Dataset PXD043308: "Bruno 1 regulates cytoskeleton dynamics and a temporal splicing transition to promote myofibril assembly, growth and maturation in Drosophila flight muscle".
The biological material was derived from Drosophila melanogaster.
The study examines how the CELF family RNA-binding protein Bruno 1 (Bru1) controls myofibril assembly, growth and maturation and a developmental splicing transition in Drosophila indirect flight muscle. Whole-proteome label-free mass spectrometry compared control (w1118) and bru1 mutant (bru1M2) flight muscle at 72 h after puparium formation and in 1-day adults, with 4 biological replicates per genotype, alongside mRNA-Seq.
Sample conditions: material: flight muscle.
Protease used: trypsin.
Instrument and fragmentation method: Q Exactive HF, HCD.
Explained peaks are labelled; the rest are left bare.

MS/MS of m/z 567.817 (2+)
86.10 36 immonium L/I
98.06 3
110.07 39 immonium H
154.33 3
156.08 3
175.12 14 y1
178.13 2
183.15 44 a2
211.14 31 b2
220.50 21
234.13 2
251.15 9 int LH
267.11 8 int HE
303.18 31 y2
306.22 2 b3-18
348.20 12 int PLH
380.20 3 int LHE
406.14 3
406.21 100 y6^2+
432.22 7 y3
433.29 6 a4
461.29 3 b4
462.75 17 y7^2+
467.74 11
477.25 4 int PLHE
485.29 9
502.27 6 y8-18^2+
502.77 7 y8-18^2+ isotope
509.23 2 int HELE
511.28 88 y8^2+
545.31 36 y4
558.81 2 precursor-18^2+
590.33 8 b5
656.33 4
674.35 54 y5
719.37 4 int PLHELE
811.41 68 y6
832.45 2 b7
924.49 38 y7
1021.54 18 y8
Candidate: IPLHELEQR
Conf.: 0.99
Mods: none
Share of listed intensity explained: 92%
Bond coverage: 8 of 8
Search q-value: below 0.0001
Protein match: Mitochondrial-processing peptidase subunit beta (UQCR-C1, Q9VFF0)
Species: Drosophila melanogaster
Observed mass: 1133.619 Da
Stretches of unproven order: none